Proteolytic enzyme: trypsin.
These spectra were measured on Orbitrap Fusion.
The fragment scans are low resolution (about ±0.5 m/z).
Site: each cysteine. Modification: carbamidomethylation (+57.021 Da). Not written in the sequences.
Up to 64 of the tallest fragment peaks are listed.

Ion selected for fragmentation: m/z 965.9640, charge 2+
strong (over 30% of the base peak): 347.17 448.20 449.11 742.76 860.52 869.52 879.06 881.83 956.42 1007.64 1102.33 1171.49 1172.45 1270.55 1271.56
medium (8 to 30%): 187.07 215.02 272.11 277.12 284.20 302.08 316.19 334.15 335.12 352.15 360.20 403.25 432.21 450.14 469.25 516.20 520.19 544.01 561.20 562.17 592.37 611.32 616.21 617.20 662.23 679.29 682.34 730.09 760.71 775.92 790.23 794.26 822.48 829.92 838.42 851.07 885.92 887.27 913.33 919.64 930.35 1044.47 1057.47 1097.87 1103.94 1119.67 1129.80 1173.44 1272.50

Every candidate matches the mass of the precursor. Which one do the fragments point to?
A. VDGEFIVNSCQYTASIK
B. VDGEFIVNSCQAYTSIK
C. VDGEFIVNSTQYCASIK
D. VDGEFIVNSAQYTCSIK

VDGEFIVNSCQAYTSIK (B). Looking at matched b and y ions, we get 9 for A, 11 for B, 9 for C and 8 for D.

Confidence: confident
Fragment ions:
347.17	y3
448.20	y4
611.32	y5
682.34	y6
1057.47	y9
1171.49	y10
1270.55	y11
215.02	b2
272.11	b3
187.07	a2
520.19	a5
1172.45	y10 isotope